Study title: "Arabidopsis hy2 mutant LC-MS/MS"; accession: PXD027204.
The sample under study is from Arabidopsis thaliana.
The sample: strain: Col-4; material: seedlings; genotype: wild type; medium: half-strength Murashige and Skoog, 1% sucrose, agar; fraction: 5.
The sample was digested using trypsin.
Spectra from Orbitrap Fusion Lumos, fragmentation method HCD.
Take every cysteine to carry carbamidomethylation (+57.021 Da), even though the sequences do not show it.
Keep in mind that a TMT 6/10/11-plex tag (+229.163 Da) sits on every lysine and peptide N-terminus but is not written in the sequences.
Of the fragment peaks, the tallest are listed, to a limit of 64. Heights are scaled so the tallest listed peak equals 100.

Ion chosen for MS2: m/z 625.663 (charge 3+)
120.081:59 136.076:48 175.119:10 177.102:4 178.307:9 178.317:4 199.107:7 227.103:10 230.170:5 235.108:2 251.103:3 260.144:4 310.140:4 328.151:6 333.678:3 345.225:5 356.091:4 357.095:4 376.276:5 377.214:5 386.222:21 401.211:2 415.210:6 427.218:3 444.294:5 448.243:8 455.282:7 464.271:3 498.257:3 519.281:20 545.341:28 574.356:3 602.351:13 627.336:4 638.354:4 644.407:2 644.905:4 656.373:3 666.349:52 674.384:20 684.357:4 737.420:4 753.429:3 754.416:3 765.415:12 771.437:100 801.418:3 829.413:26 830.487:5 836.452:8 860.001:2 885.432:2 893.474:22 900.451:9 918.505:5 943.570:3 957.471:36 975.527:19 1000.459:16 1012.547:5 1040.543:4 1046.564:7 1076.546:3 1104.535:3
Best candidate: M(ox)AAFYAGFPETVAVR, probability 0.99
Modifications: oxidation on M1
Elemental formula: C84[13C]4H132N19[15N]O23S
Calculated monoisotopic mass: 1873.9599 Da
Bonds covered: 12 of 14
From protein: 3-ketoacyl-CoA thiolase 2, peroxisomal (PED1, Q56WD9)
Protein's organism: Arabidopsis thaliana
Measured neutral mass: 1873.967 Da
Fragment annotation: 771.437 (y7+); 120.081 (Imm-F); 666.349 (b4+); 136.076 (Imm-Y); 957.471 (b7+); 545.341 (y5+); 829.413 (b5+); 893.474 (b7-CH4SO+); 386.222 (y7++); 674.384 (y6+); 519.281 (b3+); 975.527 (y9+); 602.351 (b4-CH4SO+); 765.415 (b5-CH4SO+); 227.103 (internal PE); 175.119 (y1+); 900.451 (b6+); 836.452 (b6-CH4SO+); 448.243 (b2+); 1046.564 (y10+); 199.107 (internal PE-CO); 455.282 (b3-CH4SO+); 328.151 (internal PET); 230.170 (cleaved tag); 918.505 (y8+); 377.214 (y7-H2O++); 444.294 (y4+); 345.225 (y3+); 638.354 (a4+); 1040.543 (b8-CH4SO+); 310.140 (internal PET-H2O); 801.418 (a5+); 498.257 (internal PETVA); 1104.535 (b8+); 656.373 (y6-H2O+); 754.416 (y7-NH3+); 427.218 (internal PETV); 1076.546 (a8+); 753.429 (y7-H2O+); 235.108 (internal YA)